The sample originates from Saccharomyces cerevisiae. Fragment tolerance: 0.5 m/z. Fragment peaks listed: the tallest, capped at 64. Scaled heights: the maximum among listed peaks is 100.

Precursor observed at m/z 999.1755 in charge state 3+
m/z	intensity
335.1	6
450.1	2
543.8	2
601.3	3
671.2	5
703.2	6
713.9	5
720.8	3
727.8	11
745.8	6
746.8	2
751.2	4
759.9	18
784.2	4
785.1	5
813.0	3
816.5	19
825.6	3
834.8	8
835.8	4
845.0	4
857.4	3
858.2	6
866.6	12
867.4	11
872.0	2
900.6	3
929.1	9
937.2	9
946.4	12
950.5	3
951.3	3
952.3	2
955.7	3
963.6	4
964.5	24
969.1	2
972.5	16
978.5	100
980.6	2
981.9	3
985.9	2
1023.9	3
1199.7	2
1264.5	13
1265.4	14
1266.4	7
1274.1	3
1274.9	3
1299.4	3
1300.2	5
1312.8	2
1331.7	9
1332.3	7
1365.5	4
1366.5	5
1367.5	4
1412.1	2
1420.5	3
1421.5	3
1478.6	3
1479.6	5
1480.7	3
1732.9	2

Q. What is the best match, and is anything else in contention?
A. [+229.1629]-ELVK[+229.1629]GTNM[+15.9949]GILTPSESLGEDDC[+57.0215]R
Conf.: 0.99

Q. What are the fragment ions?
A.
335.1 y_2
450.1 y_3
751.2 y_6
759.9 b_10++
866.6 b_12++
900.6 a_4
946.4 y_17-H2O++
951.3 y_8
952.3 y_8 M+1
955.7 y_17++
1264.5 y_11
1331.7 b_21++
1365.5 y_12
1478.6 y_13

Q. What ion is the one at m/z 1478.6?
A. Assignment for m/z 1478.6: y_13, i.e. the last 13 residues (LTPSESLGEDDCR), charge 1+.

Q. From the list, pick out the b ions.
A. b10, b12 and b21.